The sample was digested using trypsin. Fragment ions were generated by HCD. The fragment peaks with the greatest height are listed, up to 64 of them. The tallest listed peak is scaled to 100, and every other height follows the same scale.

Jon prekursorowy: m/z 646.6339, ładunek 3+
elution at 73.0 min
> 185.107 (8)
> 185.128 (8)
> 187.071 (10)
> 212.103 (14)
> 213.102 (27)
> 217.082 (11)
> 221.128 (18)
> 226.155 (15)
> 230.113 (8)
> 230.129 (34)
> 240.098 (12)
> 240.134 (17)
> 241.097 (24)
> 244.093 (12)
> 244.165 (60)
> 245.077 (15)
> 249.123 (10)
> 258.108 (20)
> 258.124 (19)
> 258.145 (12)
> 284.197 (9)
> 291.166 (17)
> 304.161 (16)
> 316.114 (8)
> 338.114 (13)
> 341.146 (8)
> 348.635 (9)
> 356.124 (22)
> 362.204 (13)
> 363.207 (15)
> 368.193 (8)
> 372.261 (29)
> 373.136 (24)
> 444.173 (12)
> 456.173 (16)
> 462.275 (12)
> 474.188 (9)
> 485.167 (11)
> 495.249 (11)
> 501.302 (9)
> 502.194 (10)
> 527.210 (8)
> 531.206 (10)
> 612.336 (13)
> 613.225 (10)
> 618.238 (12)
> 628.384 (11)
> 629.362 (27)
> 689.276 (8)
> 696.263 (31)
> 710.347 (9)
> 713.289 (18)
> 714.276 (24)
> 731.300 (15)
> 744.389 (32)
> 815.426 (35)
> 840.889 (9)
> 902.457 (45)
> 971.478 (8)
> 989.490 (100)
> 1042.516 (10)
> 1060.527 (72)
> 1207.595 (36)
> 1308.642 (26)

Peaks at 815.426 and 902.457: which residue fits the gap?
The residue mass of serine (S) is 87.032, which matches the gap of 87.031.

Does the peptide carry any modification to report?
No reportable modification.

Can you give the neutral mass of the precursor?
1936.880 Da [(m/z − 1.00728) × 3].

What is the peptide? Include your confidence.
1. WADEQTFASSADQEKPK	confident, 99%

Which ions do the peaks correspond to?
| m/z | ion |
|---|---|
| 989.490 | y9 |
| 1060.527 | y10 |
| 244.165 | y2 |
| 902.457 | y8 |
| 1207.595 | y11 |
| 815.426 | y7 |
| 230.129 | a2 |
| 744.389 | y6 |
| 372.261 | y3 |
| 629.362 | y5 |
| 1308.642 | y12 |
| 373.136 | internal DEQ |
| 714.276 | b6-17 |
| 258.108 | internal EQ |
| 258.124 | b2 |
| 713.289 | b6-18 |
| 221.128 | internal TF-28 |
| 240.134 | internal EK-18 |
| 245.077 | internal DE |
| 731.300 | b6 |
| 226.155 | y2-18 |
| 212.103 | internal QT-18 |
| 612.336 | y5-17 |
| 444.173 | internal ADEQ |
| 240.098 | internal EQ-18 |
| 244.093 | internal DQ |
| 258.145 | internal EK |
| 217.082 | internal DE-28 |
| 495.249 | y9^2 |
| 249.123 | internal TF |
| 187.071 | internal AD |
| 502.194 | b4 |
| 1042.516 | y10-18 |
| 613.225 | b5-17 |
| 840.889 | y15^2 |
| 501.302 | y4 |
| 710.347 | y13-17^2 |
| 316.114 | internal ADE |
| 230.113 | internal QT |
| 971.478 | y9-18 |

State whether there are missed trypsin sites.
The peptide contains none.